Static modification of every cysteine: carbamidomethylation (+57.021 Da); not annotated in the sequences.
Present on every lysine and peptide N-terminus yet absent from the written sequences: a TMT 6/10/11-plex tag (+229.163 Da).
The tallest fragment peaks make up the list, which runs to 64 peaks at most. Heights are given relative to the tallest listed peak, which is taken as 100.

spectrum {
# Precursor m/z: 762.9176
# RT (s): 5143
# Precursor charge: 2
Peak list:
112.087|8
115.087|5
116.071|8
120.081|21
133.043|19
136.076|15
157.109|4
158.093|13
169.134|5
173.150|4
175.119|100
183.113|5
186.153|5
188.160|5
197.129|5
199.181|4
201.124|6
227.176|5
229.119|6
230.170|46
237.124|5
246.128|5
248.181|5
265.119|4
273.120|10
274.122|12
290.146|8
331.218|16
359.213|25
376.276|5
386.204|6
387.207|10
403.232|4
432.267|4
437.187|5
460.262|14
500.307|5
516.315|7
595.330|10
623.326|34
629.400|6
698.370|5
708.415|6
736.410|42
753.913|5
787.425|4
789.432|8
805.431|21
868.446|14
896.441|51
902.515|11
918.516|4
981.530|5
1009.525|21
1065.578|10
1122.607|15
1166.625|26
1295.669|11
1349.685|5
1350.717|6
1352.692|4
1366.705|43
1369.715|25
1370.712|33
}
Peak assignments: 175.119 [y1 +R]; 290.146 [y2 +D]; 403.232 [y3 +L]; 516.315 [y4 +L]; 629.400 [y5 +I]; 789.432 [y6 +C]; 902.515 [y7 +L]; 1065.578 [y8 +Y]; 1166.625 [y9 +T]; 359.213 [b1 +E]; 460.262 [b2 +T]; 623.326 [b3 +Y]; 736.410 [b4 +L]; 896.441 [b5 +C]; 1009.525 [b6 +I]; 1122.607 [b7 +L]; 1350.717 [b9 +LD]; 157.109 [y1-H2O]; 158.093 [y1-NH3]; 273.120 [y2-NH3]; 386.204 [y3-NH3]; 331.218 [a1]; 432.267 [a2]; 595.330 [a3]; 708.415 [a4]; 868.446 [a5]; 981.530 [a6]; 753.913 [p-H2O 2+]; 199.181 [int(IL-CO)]; 201.124 [int(LD-CO)]; 227.176 [int(IL)]; 229.119 [int(LD)]; 237.124 [int(TY-CO)]; 246.128 [int(LC-CO)]; 265.119 [int(TY)]; 274.122 [int(LC)]; 387.207 [int(LCI)]; 437.187 [int(YLC)]; 112.087 [Imm-R-NH3]; 133.043 [Imm-C(cam)]; 136.076 [Imm-Y]; 230.170 [whole tag]
Possible peptides:
#1 ETYLCILLDR, probability 0.99
Chemical formula: C65[13C]4H114N15[15N]O20S
Calculated mass: 1523.8221 Da
Mass error: -0.9 ppm
Bond coverage: 9 of 9
Residues whose order the peaks leave open: none

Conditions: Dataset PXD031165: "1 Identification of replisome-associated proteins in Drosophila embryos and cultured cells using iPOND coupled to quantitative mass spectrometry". Species of origin: Drosophila melanogaster. Sample conditions: extract: iPOND streptavidin pull-down of EdU-labelled nascent chromatin; multiplexed conditions: EdU pulse and thymidine chase replicates. Digest: trypsin. The experiment used HCD for fragmentation.